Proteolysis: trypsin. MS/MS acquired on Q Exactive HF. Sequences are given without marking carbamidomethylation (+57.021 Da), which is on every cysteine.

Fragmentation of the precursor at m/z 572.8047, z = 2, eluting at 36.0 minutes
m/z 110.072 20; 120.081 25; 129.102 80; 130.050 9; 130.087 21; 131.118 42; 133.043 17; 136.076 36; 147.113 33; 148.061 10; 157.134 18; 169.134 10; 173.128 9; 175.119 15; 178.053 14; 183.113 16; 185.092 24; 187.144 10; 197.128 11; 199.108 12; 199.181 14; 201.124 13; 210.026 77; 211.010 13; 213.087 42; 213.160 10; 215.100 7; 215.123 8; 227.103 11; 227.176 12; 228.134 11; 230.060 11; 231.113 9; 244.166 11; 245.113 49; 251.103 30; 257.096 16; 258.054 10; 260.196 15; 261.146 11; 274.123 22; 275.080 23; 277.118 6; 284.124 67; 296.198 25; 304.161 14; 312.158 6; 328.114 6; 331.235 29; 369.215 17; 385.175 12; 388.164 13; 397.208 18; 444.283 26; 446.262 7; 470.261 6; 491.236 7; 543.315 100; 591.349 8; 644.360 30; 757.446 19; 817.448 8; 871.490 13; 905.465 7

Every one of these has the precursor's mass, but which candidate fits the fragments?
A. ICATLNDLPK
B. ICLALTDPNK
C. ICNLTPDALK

Answer: C (ICNLTPDALK).

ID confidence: 99%
Peak identities:
147.113  y1
260.196  y2
331.235  y3
446.262  y4
543.315  y5
644.360  y6
757.446  y7
871.490  y8
274.123  b2
388.164  b3
129.102  y1-18
130.087  y1-17
284.124  int PDA
385.175  int TPDA
397.208  int PDAL
133.043  immonium C(cam)